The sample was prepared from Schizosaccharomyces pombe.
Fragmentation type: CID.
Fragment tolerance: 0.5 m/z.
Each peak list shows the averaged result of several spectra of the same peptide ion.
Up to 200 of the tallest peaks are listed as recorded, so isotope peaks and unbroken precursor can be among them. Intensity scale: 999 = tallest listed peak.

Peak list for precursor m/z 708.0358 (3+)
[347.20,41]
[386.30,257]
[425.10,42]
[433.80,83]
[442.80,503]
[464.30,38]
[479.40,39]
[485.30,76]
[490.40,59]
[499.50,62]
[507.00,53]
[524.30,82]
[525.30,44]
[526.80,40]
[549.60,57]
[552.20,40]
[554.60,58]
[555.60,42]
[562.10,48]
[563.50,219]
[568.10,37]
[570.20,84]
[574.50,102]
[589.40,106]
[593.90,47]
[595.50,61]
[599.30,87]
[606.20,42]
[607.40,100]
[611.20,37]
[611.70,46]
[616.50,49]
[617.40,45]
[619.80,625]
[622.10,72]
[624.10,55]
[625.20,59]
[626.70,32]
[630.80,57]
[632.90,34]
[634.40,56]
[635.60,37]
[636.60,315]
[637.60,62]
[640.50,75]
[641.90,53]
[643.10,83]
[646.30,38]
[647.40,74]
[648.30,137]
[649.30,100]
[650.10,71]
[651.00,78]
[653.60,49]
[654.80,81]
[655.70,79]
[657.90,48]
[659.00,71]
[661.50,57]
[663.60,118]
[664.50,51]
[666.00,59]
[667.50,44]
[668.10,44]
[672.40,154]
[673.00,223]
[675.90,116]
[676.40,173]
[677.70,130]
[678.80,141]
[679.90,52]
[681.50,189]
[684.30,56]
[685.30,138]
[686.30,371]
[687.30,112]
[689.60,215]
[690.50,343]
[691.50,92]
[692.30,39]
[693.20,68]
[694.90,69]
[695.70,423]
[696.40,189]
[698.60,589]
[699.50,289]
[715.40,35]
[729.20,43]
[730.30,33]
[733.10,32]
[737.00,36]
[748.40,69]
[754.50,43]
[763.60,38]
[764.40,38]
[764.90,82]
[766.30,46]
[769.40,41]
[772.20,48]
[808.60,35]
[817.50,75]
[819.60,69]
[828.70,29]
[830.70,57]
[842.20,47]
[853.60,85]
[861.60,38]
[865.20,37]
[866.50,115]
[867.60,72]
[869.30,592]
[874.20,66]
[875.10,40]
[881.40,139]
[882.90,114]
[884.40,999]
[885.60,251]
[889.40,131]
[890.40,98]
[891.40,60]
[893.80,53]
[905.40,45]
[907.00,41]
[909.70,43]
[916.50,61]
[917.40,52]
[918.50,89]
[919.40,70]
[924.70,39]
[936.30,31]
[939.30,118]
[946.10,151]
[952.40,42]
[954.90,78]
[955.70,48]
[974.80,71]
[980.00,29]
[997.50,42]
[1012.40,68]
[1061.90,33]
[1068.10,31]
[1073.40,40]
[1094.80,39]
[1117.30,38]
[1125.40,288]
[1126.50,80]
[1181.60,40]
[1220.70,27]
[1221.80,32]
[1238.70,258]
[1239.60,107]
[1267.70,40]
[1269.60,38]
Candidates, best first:
  VSGNPPYPAEIIPTSNVPNR, 99%
Molecular formula: C94H148N26O30
Matched intensity: 32%
Protein: Transcriptional repressor tup12 (tup12, Q9UUG8)
Residues the ladder does not order: V1-N4, Y7-E10, P13-T14, P18-R20
Identified fragments:
884.40 → y8
619.80 → b12(2+)
869.30 → b17(2+)
442.80 → y8(2+)
686.30 → y6
1125.40 → b11
1238.70 → b12
386.30 → y3
885.60 → y8 13C
563.50 → b11(2+)
882.90 → y16(2+)
687.30 → y6 13C
599.30 → y5
1126.50 → b11 13C
485.30 → y4
1012.40 → b10
997.50 → y9
552.20 → b6